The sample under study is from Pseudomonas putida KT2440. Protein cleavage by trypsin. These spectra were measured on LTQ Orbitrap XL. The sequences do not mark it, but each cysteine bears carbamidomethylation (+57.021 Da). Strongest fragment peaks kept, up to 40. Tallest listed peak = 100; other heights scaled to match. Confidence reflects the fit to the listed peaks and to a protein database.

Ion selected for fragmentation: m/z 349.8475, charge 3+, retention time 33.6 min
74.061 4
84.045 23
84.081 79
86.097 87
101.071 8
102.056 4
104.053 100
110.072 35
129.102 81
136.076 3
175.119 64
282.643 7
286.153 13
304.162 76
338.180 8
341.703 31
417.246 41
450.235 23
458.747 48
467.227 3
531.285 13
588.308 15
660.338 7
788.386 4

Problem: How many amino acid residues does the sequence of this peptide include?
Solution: Residues: 8.

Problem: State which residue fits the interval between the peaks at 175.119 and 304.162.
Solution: The two peaks differ by 129.043; this matches glutamate (E), residue mass 129.043.

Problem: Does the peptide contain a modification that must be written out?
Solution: No, none to report.

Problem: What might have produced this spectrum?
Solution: MKQENLER
Assignment confidence: 0.99

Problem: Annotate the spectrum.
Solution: 104.053 [Imm-M], 86.097 [Imm-L/I], 84.081 [Imm-K-NH3], 304.162 [y_2], 175.119 [y_1], 458.747 [y_7^2], 417.246 [y_3], 84.045 [Imm-E-H2O], 450.235 [y_7-NH3^2], 531.285 [y_4], 286.153 [y_2-H2O], 101.071 [Imm-Q], 660.338 [y_5], 102.056 [Imm-E], 788.386 [y_6]

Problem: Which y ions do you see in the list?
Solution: y1, y2, y3, y4, y5, y6 and y7.

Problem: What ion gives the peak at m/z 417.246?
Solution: The peak at m/z 417.246 is assigned to y_3, which represents the last 3 residues (LER), charge 1+.

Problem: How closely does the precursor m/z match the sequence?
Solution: The computed m/z is 349.8466; the error is therefore +2.7 ppm.

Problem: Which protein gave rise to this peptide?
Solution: Cell division coordinator CpoB (cpoB, P0A130), residues 87 to 94.